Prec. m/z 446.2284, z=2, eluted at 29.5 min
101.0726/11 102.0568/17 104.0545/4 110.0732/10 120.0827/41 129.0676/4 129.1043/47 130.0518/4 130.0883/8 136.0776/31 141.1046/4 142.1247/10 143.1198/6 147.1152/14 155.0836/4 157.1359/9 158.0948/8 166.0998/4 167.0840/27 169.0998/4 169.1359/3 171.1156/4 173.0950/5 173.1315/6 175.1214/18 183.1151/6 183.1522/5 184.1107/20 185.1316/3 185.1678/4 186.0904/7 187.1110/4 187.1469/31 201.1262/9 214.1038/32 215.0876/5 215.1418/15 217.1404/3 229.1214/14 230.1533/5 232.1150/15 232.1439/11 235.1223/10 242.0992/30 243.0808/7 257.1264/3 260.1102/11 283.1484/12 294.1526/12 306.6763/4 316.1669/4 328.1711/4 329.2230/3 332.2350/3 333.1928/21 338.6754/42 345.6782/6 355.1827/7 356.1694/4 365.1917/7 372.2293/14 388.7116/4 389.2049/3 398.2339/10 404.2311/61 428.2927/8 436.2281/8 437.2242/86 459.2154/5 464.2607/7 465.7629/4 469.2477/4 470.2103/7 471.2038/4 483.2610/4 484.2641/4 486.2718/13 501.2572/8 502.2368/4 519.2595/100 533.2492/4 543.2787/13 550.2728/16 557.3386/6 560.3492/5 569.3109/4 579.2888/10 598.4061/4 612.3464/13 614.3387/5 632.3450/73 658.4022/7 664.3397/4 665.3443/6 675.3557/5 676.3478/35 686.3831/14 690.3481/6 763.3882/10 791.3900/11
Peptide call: QMIDATGR, probability 0.99
PTMs: none
Formula: C35H62N12O13S
Matched intensity: 38%
Bonds covered: 7 of 7
From protein: Ribulose-phosphate 3-epimerase (rpe, A0A1D2LDR8)
Species: Brochothrix thermosphacta
Peaks accounted for:
y1: 175.1214
y2: 232.1439
y3: 333.1928
y4: 404.2311
y5: 519.2595
y6: 632.3450
y7: 763.3882
b2: 260.1102
y1-NH3: 158.0948
y3-NH3: 316.1669
y5-NH3: 502.2368
y6-H2O: 614.3387
b2-H2O: 242.0992
b2-NH3: 243.0808
b3-H2O: 355.1827
b3-NH3: 356.1694
b4-H2O: 470.2103
a1: 101.0726
a2: 232.1150
precursor-H2O^2+: 437.2242
immonium M: 104.0545
Probably co-isolated: KVTVEEVNAAM(ox)K (3+), giving y1 147.1152, y2 294.1526, b3 329.2230, y3 365.1917, b4 428.2927, y4 436.2281, y5 550.2728, b5 557.3386, b6 686.3831

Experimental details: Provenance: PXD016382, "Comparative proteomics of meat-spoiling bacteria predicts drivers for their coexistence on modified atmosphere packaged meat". Sample details: material: bacterial cells; medium: meat simulation medium; time: exponential growth phase. Peptides were generated by digestion with trypsin. Instrument: Q Exactive HF-X (fragmentation by HCD).